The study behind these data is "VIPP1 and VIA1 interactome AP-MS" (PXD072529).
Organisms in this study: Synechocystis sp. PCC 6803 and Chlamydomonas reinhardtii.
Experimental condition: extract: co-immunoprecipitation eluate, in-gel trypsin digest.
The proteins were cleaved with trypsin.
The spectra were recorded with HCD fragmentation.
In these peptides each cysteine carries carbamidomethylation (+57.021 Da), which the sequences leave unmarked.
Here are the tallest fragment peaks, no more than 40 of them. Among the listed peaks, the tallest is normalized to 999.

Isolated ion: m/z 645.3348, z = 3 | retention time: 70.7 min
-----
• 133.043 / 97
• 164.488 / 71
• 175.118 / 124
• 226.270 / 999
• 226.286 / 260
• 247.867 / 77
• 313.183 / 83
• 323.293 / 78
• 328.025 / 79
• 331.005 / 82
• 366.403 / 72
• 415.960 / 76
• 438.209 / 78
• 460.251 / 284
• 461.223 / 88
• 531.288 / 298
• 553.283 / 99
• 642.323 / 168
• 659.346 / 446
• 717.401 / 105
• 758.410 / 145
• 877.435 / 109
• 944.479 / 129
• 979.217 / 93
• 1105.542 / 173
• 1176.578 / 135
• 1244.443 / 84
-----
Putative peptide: GLAHPQLCLDAVQAGVER
Confidence: 0.99
Modifications: only the fixed ones
Calculated monoisotopic mass: 1932.9840 Da
Precursor error: -0.7 ppm
Explained intensity: 51%
Bonds covered: 9 of 17
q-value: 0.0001
Protein's organism: Chlamydomonas reinhardtii
Residues the ladder does not order: G1-L7, G15-E17
Fragment assignments: {"Imm-C(cam)": 133.04, "y1": 175.12, "y4": 460.25, "y5": 531.29, "b10^2": 553.28, "y6-NH3": 642.32, "y6": 659.35, "b7": 717.40, "y7": 758.41, "b8": 877.44, "y9": 944.48, "b10": 1105.54, "b11": 1176.58}